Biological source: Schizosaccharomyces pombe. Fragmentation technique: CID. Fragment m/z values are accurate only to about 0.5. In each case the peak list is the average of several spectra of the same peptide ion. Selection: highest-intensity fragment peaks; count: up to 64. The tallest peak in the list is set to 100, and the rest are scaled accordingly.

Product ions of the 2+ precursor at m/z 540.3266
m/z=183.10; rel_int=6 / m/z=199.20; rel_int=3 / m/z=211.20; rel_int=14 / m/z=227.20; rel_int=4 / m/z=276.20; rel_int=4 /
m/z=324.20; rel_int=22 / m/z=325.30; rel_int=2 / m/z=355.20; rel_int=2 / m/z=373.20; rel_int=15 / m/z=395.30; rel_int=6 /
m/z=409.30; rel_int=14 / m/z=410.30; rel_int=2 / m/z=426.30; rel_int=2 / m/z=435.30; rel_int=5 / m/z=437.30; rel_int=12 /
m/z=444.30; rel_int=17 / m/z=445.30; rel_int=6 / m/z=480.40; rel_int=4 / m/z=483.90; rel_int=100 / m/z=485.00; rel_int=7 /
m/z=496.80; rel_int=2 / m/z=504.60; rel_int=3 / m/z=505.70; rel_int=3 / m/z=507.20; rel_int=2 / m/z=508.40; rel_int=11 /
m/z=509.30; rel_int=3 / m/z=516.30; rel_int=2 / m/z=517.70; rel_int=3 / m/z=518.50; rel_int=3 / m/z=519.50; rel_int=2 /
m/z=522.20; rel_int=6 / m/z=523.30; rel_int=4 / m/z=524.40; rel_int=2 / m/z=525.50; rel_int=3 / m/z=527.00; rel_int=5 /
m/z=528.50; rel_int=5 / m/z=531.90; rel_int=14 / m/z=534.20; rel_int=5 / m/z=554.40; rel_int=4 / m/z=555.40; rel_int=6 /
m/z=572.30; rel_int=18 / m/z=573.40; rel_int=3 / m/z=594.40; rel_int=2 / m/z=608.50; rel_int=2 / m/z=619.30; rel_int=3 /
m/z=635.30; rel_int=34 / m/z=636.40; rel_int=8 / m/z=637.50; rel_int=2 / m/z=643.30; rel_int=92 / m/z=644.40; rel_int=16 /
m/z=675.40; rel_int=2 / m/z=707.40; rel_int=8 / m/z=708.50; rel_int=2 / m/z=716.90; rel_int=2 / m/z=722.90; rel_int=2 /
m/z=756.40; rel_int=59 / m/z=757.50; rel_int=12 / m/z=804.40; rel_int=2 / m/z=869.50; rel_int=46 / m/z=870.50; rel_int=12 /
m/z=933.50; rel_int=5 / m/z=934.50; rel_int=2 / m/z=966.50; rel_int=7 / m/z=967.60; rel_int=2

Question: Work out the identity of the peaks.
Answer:
a(2)	183.10
b(2)	211.20
y(2)	276.20
b(3)	324.20
y(3)	373.20
a(4)	409.30
y(8)^2	435.30
b(4)	437.30
y(4)	444.30
y(4) 13C	445.30
y(9)^2	483.90
b(5)	508.40
b(5) 13C	509.30
y(5)	572.30
y(5) 13C	573.40
b(6)-NH3	619.30
b(6)	636.40
b(6) 13C	637.50
y(6)	643.30
y(6) 13C	644.40
b(7)	707.40
b(7) 13C	708.50
y(7)	756.40
y(7) 13C	757.50
y(8)	869.50
y(8) 13C	870.50
b(9)	933.50
b(9) 13C	934.50
y(9)	966.50
y(9) 13C	967.60

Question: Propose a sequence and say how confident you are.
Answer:
* LPLLAQAPEK 99%

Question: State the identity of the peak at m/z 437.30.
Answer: The m/z 437.30 peak is b(4), meaning the first 4 residues (LPLL), charge 1+.

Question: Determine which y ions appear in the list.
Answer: y2, y3, y4, y5, y6, y7, y8 and y9.